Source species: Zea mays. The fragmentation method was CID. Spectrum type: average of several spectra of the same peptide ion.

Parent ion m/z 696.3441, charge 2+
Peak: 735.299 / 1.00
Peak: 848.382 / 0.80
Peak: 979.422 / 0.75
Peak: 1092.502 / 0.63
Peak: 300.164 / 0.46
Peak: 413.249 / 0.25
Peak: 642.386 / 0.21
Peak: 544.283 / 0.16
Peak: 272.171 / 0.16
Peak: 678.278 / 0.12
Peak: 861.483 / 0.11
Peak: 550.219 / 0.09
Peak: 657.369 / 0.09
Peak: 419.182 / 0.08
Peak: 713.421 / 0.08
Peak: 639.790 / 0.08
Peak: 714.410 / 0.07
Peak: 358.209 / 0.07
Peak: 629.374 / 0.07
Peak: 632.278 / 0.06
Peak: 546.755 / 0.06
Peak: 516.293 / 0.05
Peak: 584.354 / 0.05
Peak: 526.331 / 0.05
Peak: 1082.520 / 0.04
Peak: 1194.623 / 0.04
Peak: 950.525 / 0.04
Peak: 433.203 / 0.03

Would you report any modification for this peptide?
No.

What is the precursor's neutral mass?
Neutral mass = 2 × (m/z − 1.00728) = 1390.674 Da.

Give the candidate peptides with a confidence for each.
1. LWLMLGQMEDR	99%

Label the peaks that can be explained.
419.182,y3
550.219,y4
678.278,y5
735.299,y6
848.382,y7
979.422,y8
1092.502,y9
546.755,y9^2
639.790,y10^2
300.164,b2
413.249,b3
544.283,b4
657.369,b5
272.171,a2
516.293,a4
629.374,a5
358.209,int(LML)

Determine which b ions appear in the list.
b2, b3, b4 and b5.

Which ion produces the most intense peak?
Identity of m/z 735.299: y6 - the last 6 residues (GQMEDR), charge 1+.